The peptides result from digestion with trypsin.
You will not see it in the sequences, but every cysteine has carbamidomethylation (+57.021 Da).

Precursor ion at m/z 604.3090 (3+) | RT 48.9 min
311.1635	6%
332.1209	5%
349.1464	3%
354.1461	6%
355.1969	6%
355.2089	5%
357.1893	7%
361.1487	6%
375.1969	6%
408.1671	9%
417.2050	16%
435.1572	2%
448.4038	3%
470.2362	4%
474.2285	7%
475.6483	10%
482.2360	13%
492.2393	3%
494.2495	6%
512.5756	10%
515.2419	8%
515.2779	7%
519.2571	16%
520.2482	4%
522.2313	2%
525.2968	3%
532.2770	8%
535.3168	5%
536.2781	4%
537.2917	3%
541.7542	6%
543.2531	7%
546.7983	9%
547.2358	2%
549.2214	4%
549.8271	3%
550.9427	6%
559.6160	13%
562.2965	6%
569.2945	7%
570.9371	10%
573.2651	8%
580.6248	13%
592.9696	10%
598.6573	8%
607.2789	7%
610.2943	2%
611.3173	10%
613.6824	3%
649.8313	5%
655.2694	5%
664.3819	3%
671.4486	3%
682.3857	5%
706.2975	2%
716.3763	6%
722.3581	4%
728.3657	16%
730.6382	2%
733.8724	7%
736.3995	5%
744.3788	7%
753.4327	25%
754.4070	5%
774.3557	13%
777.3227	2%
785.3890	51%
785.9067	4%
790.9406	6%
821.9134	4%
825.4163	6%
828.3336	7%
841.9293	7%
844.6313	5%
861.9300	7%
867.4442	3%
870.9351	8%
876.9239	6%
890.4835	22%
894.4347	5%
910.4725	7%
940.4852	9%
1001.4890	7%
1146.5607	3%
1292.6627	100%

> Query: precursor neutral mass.
1809.905 Da; that is (m/z − 1.00728) times 3.

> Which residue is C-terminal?
The residue is lysine (K).

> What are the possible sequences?
- AGLNYAMSLHAIVDAHK (confidence 99%)

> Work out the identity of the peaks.
  1292.6627 y12
  785.3890 y14^2
  753.4327 y7
  890.4835 y8
  728.3657 y13^2
  519.2571 b5
  611.3173 y11^2
  573.2651 b6-17
  841.9293 y15^2
  861.9300 y16-17^2
  569.2945 y5
  355.2089 y3
  682.3857 y6
  736.3995 y7-17
  470.2362 y4
  349.1464 internal NYA
  537.2917 y10-17^2
  664.3819 y6-18